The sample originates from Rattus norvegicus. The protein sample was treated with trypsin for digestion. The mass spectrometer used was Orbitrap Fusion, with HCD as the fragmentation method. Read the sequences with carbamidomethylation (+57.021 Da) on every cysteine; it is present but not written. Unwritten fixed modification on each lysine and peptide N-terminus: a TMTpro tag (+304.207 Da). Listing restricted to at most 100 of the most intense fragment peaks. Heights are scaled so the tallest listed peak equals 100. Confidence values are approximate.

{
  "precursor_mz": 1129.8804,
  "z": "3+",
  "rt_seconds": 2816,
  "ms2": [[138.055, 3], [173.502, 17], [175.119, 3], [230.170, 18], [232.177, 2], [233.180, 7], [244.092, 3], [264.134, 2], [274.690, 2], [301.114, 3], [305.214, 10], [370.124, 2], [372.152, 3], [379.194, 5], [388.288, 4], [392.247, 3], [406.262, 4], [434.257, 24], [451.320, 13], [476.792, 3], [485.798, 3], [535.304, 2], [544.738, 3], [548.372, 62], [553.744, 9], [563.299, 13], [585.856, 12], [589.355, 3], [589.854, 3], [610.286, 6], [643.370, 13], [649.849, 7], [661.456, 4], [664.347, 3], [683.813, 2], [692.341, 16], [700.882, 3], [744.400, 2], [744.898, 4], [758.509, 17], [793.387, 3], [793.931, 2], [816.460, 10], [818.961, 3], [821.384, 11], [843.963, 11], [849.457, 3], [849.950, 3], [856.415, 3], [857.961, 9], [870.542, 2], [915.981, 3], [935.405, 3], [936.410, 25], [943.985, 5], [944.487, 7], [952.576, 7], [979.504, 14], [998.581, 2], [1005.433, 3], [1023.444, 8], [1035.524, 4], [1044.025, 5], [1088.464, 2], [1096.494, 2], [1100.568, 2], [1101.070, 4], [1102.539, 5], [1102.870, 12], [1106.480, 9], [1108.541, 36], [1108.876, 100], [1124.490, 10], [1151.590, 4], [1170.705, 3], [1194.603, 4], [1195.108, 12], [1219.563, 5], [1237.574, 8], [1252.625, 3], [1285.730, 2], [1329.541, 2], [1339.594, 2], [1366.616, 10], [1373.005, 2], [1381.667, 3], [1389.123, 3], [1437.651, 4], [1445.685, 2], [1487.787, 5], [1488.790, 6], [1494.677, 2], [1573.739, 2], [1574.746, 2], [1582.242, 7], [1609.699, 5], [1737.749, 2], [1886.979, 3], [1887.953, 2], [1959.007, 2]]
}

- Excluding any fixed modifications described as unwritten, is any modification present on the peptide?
  Yes, as follows: oxidation on M21.

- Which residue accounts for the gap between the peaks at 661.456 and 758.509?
  The residue mass of proline (P) is 97.053, which matches the gap of 97.053.

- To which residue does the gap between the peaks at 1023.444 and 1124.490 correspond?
  The residue mass of threonine (T) is 101.048, which matches the gap of 101.046.

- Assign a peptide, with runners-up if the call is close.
  1) EEEEDSTIEAGDQVSDDTVEM(ox)PLPK, 0.99

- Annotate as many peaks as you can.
  451.320 is y1, 548.372 is y2, 274.690 is y2++, 661.456 is y3, 758.509 is y4, 434.257 is b1, 563.299 is b2, 692.341 is b3, 821.384 is b4, 936.410 is b5, 1023.444 is b6, 1124.490 is b7, 1237.574 is b8, 1366.616 is b9, 1437.651 is b10, 1494.677 is b11, 1609.699 is b12, 1737.749 is b13, 1170.705 is y8-CH4SO, 1285.730 is y9-CH4SO, 1487.787 is y11-CH4SO, 1005.433 is b6-H2O, 1106.480 is b7-H2O, 1219.563 is b8-H2O, 406.262 is a1, 535.304 is a2, 664.347 is a3, 793.387 is a4, 1096.494 is a7, 1108.541 is prec-CH4SO+++, 244.092 is internal AGD, 301.114 is internal GDQ, 372.152 is internal AGDQ, 305.214 is tag ion, 1108.876 is prec-CH4SO+++ 13C, 1488.790 is y11-CH4SO 13C

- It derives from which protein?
  Nucleoprotein TPR (Tpr, F1MA98), residues 1832 to 1856.

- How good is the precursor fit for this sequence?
  A theoretical m/z of 1129.8758 puts the error at +4.1 ppm.

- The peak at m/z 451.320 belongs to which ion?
  Ion y1 is the peak at m/z 451.320: the last residue (K), charge 1+.